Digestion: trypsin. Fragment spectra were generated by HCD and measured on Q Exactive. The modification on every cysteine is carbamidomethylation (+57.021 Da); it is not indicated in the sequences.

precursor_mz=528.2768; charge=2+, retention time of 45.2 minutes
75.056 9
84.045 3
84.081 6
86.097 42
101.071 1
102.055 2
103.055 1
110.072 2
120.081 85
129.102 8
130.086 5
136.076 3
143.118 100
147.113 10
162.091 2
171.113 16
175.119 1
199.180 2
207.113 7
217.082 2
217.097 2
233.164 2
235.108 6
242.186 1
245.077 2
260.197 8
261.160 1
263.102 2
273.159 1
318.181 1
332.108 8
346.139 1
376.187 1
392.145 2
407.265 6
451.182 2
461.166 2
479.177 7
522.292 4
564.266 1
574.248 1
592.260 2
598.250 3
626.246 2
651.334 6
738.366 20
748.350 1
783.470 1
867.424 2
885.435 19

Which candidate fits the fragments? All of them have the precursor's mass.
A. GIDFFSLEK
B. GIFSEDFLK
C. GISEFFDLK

B = GIFSEDFLK. Compare the matched b and y ions: 3 for A, 9 for B and 5 for C.

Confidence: secure, 99%
What each peak is: Imm-E-H2O at 84.045, Imm-K-NH3 at 84.081, Imm-L/I at 86.097, Imm-E at 102.055, Imm-F at 120.081, y1-H2O at 129.102, y1-NH3 at 130.086, a2 at 143.118, y1 at 147.113, b2 at 171.113, internal FS-CO at 207.113, internal SE at 217.082, internal FS-H2O at 217.097, internal IF-CO at 233.164, internal FS at 235.108, y2-H2O at 242.186, internal ED at 245.077, y2 at 260.197, internal IF at 261.160, internal DF at 263.102, b3 at 318.181, internal SED at 332.108, internal DFL at 376.187, internal EDF at 392.145, y3 at 407.265, internal FSED at 479.177, y4 at 522.292, y5 at 651.334, y6 at 738.366, y7-H2O at 867.424, y7 at 885.435